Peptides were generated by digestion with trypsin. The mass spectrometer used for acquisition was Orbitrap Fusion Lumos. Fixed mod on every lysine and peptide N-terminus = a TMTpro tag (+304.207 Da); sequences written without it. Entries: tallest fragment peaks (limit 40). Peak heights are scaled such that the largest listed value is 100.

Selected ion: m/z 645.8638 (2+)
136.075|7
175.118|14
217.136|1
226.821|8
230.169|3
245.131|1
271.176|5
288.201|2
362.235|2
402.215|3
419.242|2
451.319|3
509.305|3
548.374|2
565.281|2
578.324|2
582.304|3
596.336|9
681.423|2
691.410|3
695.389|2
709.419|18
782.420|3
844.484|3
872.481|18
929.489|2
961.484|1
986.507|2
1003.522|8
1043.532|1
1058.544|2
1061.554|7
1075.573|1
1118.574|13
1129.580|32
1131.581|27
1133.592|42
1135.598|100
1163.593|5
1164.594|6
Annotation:
y1 175.118
y2 288.201
y3 419.242
y4 582.304
y5 695.389
y6 782.420
y7 929.489
b1 362.235
b2 509.305
b3 596.336
b4 709.419
b5 872.481
b6 1003.522
y2-NH3 271.176
y3-NH3 402.215
y4-NH3 565.281
b3-H2O 578.324
b4-H2O 691.410
a4 681.423
a5 844.484
imm(Y) 136.075
Peptide call: GFSLYMLR [confident, 99%]
Molecular formula: C54[13C]7H96N12[15N]2O14S; Theoretical neutral mass: 1289.7127 Da; Mass error: +0.3 ppm; Cleavages seen: 7 of 7; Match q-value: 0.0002; Measured neutral mass: 1289.713 Da; Order not fixed by the main ion series: none